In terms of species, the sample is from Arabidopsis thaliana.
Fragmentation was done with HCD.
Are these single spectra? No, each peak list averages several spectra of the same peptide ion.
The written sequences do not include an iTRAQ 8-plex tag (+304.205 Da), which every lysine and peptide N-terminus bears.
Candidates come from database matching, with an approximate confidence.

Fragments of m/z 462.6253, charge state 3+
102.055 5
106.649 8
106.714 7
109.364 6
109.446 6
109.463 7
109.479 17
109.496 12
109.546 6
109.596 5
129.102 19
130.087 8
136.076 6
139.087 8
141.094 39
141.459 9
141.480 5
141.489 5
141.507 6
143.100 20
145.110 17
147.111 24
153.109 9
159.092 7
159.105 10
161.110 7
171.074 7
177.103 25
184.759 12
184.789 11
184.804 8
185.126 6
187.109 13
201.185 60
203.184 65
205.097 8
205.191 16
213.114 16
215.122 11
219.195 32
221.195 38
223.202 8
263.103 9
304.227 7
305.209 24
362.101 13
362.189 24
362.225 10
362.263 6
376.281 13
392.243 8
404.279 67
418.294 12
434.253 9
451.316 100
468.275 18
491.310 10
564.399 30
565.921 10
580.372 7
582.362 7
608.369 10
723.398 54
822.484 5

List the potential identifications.
VGFDVLK (99%)

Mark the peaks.
| m/z | ion |
|---|---|
| 305.209 | cleaved tag |
| 376.281 | a1 |
| 404.279 | b1 |
| 451.316 | y1 |
| 564.399 | y2 |
| 580.372 | a3 |
| 608.369 | b3 |
| 723.398 | b4 |

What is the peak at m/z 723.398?
Peak m/z 723.398 -> b4: the first 4 residues (VGFD), charge 1+.

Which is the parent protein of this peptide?
Eukaryotic translation initiation factor 3 subunit F (TIF3F1, O04202), residues 184 to 190.